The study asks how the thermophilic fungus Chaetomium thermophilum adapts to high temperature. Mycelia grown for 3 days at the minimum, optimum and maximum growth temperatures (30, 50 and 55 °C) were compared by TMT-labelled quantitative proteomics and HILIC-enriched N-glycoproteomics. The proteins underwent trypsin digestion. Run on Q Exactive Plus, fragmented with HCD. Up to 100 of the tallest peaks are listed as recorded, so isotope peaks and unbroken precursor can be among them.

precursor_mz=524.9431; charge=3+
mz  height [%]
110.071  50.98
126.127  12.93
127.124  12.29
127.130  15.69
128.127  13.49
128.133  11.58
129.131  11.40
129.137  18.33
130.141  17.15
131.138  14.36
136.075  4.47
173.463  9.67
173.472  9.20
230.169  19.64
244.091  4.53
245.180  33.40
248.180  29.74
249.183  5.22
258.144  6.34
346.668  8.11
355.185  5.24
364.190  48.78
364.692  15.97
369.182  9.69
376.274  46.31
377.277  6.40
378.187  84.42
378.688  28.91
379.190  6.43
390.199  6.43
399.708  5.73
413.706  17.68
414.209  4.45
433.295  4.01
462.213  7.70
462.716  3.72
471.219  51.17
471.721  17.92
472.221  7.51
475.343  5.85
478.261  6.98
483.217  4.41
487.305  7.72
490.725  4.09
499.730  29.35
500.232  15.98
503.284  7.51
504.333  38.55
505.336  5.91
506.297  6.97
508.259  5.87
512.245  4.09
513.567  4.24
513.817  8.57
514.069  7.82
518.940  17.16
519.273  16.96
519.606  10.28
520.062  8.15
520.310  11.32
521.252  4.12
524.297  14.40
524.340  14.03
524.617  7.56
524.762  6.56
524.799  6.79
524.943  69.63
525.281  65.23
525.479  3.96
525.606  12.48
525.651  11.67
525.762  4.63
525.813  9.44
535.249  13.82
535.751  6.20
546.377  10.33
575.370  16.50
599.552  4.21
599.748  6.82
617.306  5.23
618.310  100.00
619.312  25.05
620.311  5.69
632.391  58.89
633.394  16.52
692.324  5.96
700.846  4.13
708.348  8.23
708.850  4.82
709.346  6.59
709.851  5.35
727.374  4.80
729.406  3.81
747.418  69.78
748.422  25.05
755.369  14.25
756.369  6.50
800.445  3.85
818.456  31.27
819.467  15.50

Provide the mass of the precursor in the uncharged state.
Neutral mass: 1571.807 Da; formula: (m/z − 1.00728) × 3.

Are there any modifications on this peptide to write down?
Yes. On the peptide: a TMT 6/10/11-plex tag on the N-terminus, carbamidomethylation on C1 and a TMT 6/10/11-plex tag on K10.

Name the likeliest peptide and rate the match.
[+229.1629]-C[+57.0215]IDHADGAQK[+229.1629]
Chance of being right: 0.99

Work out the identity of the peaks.
376.274: y1 +K[+229.1629], 504.333: y2 +Q, 575.370: y3 +A, 632.391: y4 +G, 747.418: y5 +D, 818.456: y6 +A, 478.261: y7(2+) +H, 390.199: b1 +[+229.1629]-C[+57.0215], 503.284: b2 +I, 618.310: b3 +D, 755.369: b4 +H, 378.187: b4(2+), 413.706: b5(2+) +A, 471.219: b6(2+) +D, 499.730: b7(2+) +G, 535.249: b8(2+) +A, 487.305: y2-NH3, 729.406: y5-H2O, 800.445: y6-H2O, 369.182: b4-H2O(2+), 462.213: b6-H2O(2+), 490.725: b7-H2O(2+), 727.374: a4, 518.940: precursor-H2O(3+), 524.943: precursor(3+), 244.091: internal-ADG, 110.071: imm(H), 230.169: intact tag, 126.127: reporter ion, 127.124: reporter ion, 127.130: reporter ion, 128.127: reporter ion, 128.133: reporter ion, 129.131: reporter ion, 129.137: reporter ion, 130.141: reporter ion, 131.138: reporter ion, 377.277: y1 13C, 378.688: b4(2+) 13C, 379.190: b4(2+) 13C2, 414.209: b5(2+) 13C, 462.716: b6-H2O(2+) 13C, 471.721: b6(2+) 13C, 472.221: b6(2+) 13C2, 500.232: b7(2+) 13C, 505.336: y2 13C, 519.273: precursor-H2O(3+) 13C, 519.606: precursor-H2O(3+) 13C2, 525.281: precursor(3+) 13C, 535.751: b8(2+) 13C, 619.312: b3 13C, 620.311: b3 13C2, 633.394: y4 13C, 748.422: y5 13C, 756.369: b4 13C, 819.467: y6 13C

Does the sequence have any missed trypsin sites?
Count: 0.

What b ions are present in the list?
b1, b2, b3, b4, b5, b6, b7 and b8.

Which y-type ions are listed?
y1, y2, y3, y4, y5, y6 and y7.

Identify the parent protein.
Pumilio domain-containing protein (CTHT_0002090, G0RZ87, Chaetomium thermophilum), residues 759 to 768.